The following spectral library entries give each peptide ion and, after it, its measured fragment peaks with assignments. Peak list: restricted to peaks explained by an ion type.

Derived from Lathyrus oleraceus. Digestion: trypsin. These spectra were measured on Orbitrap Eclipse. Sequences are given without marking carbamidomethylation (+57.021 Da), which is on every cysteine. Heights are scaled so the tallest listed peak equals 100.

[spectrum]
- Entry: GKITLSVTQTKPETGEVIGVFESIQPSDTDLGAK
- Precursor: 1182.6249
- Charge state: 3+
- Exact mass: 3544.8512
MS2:
• [120.080,4%] "imm(F)"
• [129.101,12%] "y1-18"
• [186.123,13%] "b2"
• [230.149,3%] "int(TK)"
• [275.171,8%] "y3"
• [277.118,5%] "int(FE)"
• [281.197,8%] "b3-18"
• [299.207,10%] "b3"
• [388.255,17%] "y4"
• [400.255,8%] "b4"
• [495.329,4%] "b5-18"
• [503.283,5%] "y5"
• [513.340,11%] "b5"
• [514.214,8%] "int(PETGE)"
• [516.195,10%] "int(PSDTD)"
• [600.372,5%] "b6"
• [604.331,15%] "y6"
• [613.283,8%] "int(PETGEV)"
• [629.278,4%] "int(PSDTDL)"
• [681.429,5%] "b7-18"
• [699.440,9%] "b7"
• [719.357,4%] "y7"
• [800.486,5%] "b8"
• [806.391,6%] "y8"
• [835.953,5%] "b16^2"
• [836.453,6%] "b16^2+i"
• [876.981,4%] "b17-17^2"
• [903.442,100%] "y9"
• [928.540,8%] "b9"
• [942.028,4%] "b18^2"
• [942.528,6%] "b18^2+i"
• [970.531,6%] "b19^2"
• [971.040,10%] "b19^2+i"
• [1011.573,7%] "b10-18"
• [1012.560,4%] "b10-17"
• [1013.496,9%] "y10-18"
• [1014.478,30%] "y10-17"
• [1020.073,6%] "b20^2"
• [1020.573,11%] "b20^2+i"
• [1029.590,8%] "b10"
• [1031.505,12%] "y10"
• [1144.587,10%] "y11"
• [1157.685,9%] "b11"
• [1193.143,4%] "b23-17^2"
• [1231.618,19%] "y12"
• [1360.659,12%] "y13"
• [1507.731,15%] "y14"
• [1508.730,17%] "y14+i"
• [1663.814,7%] "y16"
• [1664.822,10%] "y16+i"
Est. probability: 0.99

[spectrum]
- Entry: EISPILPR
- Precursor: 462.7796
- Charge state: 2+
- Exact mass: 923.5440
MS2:
• [84.044,10%] "imm(E-18)"
• [86.096,100%] "imm(L/I)"
• [102.055,7%] "a1"
• [175.119,15%] "y1"
• [215.139,64%] "a2"
• [225.124,8%] "b2-18"
• [243.134,8%] "b2"
• [255.145,11%] "y2-17"
• [272.172,31%] "y2"
• [298.200,59%] "y5^2"
• [312.156,13%] "b3-18"
• [341.716,7%] "y6^2"
• [385.256,41%] "y3"
• [498.341,35%] "y4"
• [595.393,72%] "y5"
• [682.425,74%] "y6"
Est. probability: 0.99

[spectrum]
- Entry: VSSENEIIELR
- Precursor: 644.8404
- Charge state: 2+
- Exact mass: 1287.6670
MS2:
• [159.113,89%] "a2"
• [169.097,11%] "b2-18"
• [175.119,28%] "y1"
• [187.108,31%] "b2"
• [244.093,8%] "int(EN)"
• [288.204,23%] "y2"
• [373.134,6%] "int(ENE)"
• [417.246,17%] "y3"
• [530.330,26%] "y4"
• [542.787,8%] "y9-18^2"
• [551.790,38%] "y9^2"
• [772.455,17%] "y6"
• [886.497,33%] "y7"
• [1015.534,12%] "y8"
• [1102.572,100%] "y9"
• [1189.603,16%] "y10"
Est. probability: 0.99